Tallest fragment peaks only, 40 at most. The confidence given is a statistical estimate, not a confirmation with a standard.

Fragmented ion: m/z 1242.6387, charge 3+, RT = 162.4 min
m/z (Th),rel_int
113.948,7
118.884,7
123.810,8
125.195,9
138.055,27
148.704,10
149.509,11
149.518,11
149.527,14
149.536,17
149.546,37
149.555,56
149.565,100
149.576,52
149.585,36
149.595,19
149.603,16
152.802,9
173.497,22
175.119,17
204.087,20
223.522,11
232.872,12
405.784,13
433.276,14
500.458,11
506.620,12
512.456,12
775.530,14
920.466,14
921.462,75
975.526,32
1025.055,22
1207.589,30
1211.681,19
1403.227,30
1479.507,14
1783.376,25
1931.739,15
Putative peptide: (tmtpro)-QSGQTDPLQK(tmtpro)EEVQAGVDAANSAAQQYQR
Conf.: 60%
Lower-ranked matches: anything else - 40%
Fragment ions:
175.119: y1
433.276: b1
921.462: b6
975.526: b12^2+
1025.055: b13^2+
1207.589: y11
1403.227: y23^2+

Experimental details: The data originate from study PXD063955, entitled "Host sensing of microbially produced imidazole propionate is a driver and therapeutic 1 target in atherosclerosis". Species sampled: Mus musculus. The proteins underwent trypsin digestion. The peptide ions were fragmented by HCD; the mass spectrometer was Orbitrap Fusion.